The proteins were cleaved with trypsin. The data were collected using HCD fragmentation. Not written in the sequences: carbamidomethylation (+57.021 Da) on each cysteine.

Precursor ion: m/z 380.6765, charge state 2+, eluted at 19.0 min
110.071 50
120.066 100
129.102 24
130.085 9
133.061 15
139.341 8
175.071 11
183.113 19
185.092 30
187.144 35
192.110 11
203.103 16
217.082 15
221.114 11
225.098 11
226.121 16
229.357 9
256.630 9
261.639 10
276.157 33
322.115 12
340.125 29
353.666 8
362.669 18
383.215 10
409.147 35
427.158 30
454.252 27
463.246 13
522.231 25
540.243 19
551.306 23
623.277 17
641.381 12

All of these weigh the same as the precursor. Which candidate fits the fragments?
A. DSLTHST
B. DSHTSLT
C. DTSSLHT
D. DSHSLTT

The peptide is DSHSLTT (D). In terms of matched b and y ions, the counts are 1 for A, 2 for B, 2 for C and 5 for D.

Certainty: 98%
Annotated peaks: 120.066 is y1, 110.071 is imm(H), 409.147 is b4-H2O, 427.158 is b4, 340.125 is b3, 522.231 is b5-H2O, 540.243 is b5, 623.277 is b6-H2O, 203.103 is y2-H2O, 322.115 is b3-H2O, 225.098 is int. SH, 175.071 is a2, 221.114 is y2